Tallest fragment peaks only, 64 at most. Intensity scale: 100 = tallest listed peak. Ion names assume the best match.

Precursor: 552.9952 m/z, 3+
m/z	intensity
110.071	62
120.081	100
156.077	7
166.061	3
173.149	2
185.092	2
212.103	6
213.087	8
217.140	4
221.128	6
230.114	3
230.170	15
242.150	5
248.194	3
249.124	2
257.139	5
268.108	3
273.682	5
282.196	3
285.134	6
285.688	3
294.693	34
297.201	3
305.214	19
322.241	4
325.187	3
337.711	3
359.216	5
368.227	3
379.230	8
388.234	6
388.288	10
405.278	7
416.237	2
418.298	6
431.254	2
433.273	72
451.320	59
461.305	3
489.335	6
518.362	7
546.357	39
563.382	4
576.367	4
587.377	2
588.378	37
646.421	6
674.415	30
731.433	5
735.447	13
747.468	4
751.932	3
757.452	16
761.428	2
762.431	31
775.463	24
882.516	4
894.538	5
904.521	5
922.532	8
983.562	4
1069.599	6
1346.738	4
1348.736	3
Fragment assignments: 110.071 immonium H, 120.081 immonium F, 212.103 QT-H2O internal, 221.128 TF-CO internal, 230.114 QT internal, 242.150 LQ internal, 249.124 TF internal, 257.139 FH-CO internal, 285.134 FH internal, 294.693 y2++, 305.214 tag ion, 368.227 y3++, 405.278 a1, 433.273 b1, 451.320 y1, 518.362 a2, 546.357 b2, 588.378 y2, 646.421 a3, 674.415 b3, 735.447 y3, 747.468 a4, 757.452 b4-H2O, 775.463 b4, 882.516 y4, 894.538 a5, 904.521 b5-H2O, 922.532 b5, 983.562 y5, 1069.599 b6
Putative peptide: (+304.21)-QLQTFFHK(+304.21)
Chance of being right: 0.90
Other contenders: (+304.21)-QIQTFFHK(+304.21) (prob. 0.10)
The sequence fits with Ile and with Leu.
Mods: a TMTpro tag on the N-terminus and a TMTpro tag on K8
Formula: C66[13C]14H123N15[15N]4O18
Calculated mass: 1655.9645 Da
Precursor error: -0.4 ppm
Observed mass: 1655.964 Da

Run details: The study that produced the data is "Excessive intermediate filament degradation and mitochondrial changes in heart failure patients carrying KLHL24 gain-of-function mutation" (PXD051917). organism=Homo sapiens. For digestion, trypsin was used. Setup: Orbitrap Exploris 480, HCD.